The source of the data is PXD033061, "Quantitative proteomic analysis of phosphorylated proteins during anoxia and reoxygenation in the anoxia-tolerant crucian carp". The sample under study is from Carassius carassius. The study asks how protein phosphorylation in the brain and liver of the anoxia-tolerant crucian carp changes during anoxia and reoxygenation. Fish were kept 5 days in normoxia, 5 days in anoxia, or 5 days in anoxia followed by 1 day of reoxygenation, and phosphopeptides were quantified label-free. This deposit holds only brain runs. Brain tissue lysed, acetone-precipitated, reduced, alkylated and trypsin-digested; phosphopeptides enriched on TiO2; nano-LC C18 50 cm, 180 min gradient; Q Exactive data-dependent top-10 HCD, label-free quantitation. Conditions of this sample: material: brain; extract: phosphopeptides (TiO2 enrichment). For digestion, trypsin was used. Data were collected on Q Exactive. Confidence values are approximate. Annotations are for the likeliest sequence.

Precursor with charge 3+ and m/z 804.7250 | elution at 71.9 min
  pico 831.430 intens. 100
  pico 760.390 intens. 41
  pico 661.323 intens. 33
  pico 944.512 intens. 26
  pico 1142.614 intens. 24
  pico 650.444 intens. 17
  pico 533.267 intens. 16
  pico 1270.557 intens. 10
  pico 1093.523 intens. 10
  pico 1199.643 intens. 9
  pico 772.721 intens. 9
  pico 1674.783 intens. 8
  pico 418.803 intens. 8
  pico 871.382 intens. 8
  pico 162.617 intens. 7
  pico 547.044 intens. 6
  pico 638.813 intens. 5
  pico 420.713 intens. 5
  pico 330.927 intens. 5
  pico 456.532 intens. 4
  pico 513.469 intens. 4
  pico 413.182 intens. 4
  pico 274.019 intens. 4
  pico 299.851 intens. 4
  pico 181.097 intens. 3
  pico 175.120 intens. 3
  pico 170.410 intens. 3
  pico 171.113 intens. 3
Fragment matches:
m/z 175.12: y1+
m/z 533.27: y5+
m/z 661.32: y6+
m/z 760.39: y7+
m/z 831.43: y8+
m/z 944.51: y9+
m/z 1142.61: y11+
m/z 1199.64: y12+
m/z 1270.56: b13+
m/z 171.11: internal-AV
Peptide: GGVGEYKMGGNYGPTIAVQSEAAR
Confidence: 90%
Other candidates: none
Modifications: none
Formula: C103H162N30O35S
Theoretical neutral mass: 2411.1540 Da
Error: -0.3 ppm
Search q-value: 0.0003
Protein: Branched-chain-amino-acid aminotransferase (LOC113046709, A0A6P6JWF9)
Protein positions: 221-244
Order taken from the database: G1-Y12, P14-T15, S20-A23